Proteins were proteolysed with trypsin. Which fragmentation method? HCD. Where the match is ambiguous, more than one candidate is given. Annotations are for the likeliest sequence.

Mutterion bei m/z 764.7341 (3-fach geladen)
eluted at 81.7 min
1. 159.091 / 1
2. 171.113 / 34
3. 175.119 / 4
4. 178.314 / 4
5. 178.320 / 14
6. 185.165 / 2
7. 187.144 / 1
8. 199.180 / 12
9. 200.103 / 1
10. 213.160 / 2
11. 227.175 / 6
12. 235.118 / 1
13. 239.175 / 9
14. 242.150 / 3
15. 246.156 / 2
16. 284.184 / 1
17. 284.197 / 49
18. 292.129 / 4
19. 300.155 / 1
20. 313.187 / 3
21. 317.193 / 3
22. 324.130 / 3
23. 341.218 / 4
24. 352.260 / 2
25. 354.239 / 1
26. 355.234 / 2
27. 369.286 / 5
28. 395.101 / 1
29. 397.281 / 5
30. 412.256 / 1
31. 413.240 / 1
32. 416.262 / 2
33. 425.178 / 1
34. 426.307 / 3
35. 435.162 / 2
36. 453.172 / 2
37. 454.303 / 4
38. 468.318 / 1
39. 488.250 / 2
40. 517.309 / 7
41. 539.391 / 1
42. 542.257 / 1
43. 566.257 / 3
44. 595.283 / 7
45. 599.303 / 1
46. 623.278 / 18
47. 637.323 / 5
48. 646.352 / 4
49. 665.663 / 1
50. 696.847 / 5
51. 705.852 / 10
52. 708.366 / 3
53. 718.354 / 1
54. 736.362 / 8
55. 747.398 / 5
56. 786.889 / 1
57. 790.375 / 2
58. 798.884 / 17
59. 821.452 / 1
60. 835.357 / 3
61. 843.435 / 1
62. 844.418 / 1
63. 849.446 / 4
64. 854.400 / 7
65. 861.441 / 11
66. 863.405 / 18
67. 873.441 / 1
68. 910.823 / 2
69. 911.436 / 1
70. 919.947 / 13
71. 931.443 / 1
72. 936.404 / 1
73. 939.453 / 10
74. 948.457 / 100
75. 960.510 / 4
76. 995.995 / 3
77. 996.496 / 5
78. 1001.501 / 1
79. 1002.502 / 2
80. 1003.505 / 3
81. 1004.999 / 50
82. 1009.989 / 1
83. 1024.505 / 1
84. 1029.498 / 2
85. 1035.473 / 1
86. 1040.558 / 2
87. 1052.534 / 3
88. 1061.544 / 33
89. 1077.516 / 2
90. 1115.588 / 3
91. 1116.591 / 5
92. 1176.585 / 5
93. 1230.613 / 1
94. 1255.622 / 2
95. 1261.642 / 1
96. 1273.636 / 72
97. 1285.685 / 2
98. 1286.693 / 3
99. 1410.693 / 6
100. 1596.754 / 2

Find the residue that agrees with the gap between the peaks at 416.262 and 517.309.
The residue matching the gap of 101.047 is threonine (T), residue mass 101.048.

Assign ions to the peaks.
ion	m/z
y1 +R	175.119
y2 +A	246.156
y3 +A	317.193
y4 +V	416.262
y5 +T	517.309
y6 +E	646.352
y7 +T	747.398
y8 +N	861.441
y9 +V	960.510
y11 +DT	1176.585
y12 +P	1273.636
y12^2+	637.323
y13 +H	1410.693
y13^2+	705.852
y15 +GE	1596.754
y15^2+	798.884
y16^2+ +E	863.405
y17^2+ +L	919.947
y18^2+ +G	948.457
y19^2+ +L	1004.999
b2 +AV	171.113
b3 +L	284.197
b4 +L	397.281
b5 +G	454.303
y8-H2O	843.435
y8-NH3	844.418
y12-H2O	1255.622
y13-H2O^2+	696.847
y15-NH3^2+	790.375
y16-H2O^2+	854.400
y17-NH3^2+	911.436
y18-H2O^2+	939.453
y19-H2O^2+	995.995
y19-NH3^2+	996.496
y20-H2O^2+	1052.534
a4	369.286
a5	426.307
int. VL-CO	185.165
int. LL-CO	199.180
int. VL	213.160
int. LL	227.175
int. HP	235.118
int. VAA	242.150
int. GLE	300.155
int. GEH	324.130
int. LGLE	413.240
int. EGEH	453.172

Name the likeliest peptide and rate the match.
AVLLGLEGEHPDTVNTETVAAR 99%